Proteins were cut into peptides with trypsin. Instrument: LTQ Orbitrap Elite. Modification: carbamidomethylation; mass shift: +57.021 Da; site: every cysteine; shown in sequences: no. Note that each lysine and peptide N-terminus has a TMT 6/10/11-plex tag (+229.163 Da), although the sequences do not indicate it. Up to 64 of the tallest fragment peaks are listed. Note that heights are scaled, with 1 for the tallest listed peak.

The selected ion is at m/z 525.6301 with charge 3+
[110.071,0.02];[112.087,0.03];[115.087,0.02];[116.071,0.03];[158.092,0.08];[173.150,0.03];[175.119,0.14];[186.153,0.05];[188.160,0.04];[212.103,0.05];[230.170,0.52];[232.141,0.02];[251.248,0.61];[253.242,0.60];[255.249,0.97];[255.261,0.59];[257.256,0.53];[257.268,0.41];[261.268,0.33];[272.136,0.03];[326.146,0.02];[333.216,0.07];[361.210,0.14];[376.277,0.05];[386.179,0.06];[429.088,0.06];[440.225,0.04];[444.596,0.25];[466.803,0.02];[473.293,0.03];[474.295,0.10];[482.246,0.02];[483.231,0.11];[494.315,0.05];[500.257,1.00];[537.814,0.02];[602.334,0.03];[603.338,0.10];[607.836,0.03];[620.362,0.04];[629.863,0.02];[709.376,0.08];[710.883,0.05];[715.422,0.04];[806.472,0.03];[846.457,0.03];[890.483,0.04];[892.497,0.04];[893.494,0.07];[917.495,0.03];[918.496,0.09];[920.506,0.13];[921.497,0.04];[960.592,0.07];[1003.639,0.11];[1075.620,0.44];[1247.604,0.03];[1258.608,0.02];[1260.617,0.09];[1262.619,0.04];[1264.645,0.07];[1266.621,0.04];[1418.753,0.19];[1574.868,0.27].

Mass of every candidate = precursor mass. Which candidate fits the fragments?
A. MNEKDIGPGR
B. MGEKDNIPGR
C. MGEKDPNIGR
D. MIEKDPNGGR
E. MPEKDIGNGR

It's D: MIEKDPNGGR.

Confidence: 99%
What each peak is: y1 (175.119), y2 (232.141), y5 (500.257), y9^2+ (607.836), b1 (361.210), b2 (474.295), b3 (603.338), b4 (960.592), b5 (1075.620), y1-NH3 (158.092), y3-NH3 (272.136), y4-NH3 (386.179), y5-NH3 (483.231), a1 (333.216), precursor (1574.868), internal PNGG (326.146), internal EKD (602.334), internal IEKD (715.422), imm. R-NH3 (112.087), whole tag (230.170)